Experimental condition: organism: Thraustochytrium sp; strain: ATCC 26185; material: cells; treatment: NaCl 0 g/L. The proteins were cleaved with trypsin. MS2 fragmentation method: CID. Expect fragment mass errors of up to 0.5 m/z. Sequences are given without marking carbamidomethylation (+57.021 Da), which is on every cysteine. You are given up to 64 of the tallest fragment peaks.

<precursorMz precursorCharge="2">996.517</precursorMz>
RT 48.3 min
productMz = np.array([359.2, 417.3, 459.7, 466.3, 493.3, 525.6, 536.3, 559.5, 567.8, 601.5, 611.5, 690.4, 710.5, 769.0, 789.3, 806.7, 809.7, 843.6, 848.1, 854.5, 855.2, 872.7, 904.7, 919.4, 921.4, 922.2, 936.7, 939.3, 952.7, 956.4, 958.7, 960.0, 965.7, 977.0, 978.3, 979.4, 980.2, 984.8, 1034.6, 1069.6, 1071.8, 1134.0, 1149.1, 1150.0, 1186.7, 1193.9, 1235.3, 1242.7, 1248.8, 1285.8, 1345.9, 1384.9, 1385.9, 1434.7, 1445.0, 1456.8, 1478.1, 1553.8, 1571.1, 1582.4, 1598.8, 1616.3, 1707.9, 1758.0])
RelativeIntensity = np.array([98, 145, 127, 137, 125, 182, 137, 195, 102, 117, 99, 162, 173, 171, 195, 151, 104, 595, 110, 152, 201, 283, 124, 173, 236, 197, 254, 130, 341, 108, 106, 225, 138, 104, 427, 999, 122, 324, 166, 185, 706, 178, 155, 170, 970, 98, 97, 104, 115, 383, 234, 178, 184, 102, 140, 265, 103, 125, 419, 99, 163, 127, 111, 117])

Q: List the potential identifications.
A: NVAHNGNVDLDEIIEIAR [0.99]

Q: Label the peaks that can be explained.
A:
y3	359.2
y5	601.5
y7	843.6
y8	958.7
y9	1071.8
y10	1186.7
y11	1285.8
y13	1456.8
y14	1571.1
y15	1707.9
y15++	854.5
b5	536.3
b8	806.7
b9	921.4
b10	1034.6
b7-NH3	690.4
b8-NH3	789.3

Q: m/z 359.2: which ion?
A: m/z 359.2 is due to y3, that is, the last 3 residues (IAR), charge 1+.